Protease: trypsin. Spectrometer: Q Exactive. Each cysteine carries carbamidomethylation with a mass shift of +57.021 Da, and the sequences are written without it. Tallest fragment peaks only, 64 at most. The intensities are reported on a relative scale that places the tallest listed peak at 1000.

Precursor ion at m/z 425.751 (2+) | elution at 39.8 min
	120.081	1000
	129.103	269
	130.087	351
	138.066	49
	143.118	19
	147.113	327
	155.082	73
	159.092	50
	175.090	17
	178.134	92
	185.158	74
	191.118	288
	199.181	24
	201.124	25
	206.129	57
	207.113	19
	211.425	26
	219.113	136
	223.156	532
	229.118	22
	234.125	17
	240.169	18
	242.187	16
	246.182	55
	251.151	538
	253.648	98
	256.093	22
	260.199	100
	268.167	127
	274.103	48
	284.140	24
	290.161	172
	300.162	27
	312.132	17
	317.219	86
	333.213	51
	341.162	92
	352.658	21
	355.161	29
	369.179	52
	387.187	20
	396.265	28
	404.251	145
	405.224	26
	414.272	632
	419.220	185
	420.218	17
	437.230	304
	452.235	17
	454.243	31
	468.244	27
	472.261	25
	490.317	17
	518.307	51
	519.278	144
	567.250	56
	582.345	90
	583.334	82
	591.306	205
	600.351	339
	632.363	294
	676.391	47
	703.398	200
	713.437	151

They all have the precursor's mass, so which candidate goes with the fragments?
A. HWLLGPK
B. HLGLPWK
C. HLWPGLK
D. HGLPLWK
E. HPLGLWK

Candidate C, HLWPGLK. Matched b and y ion counts: 4 for A, 5 for B, 9 for C, 4 for D and 4 for E.

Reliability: 0.99
Peak identities: 129.103 y1-H2O | 130.087 y1-NH3 | 147.113 y1 | 155.082 int PG | 159.092 imm. W | 223.156 a2 | 242.187 y2-H2O | 251.151 b2 | 260.199 y2 | 268.167 int PGL | 284.140 int WP | 317.219 y3 | 341.162 int WPG | 414.272 y4 | 419.220 b3-H2O | 437.230 b3 | 454.243 int LWPG | 591.306 b5 | 600.351 y5 | 713.437 y6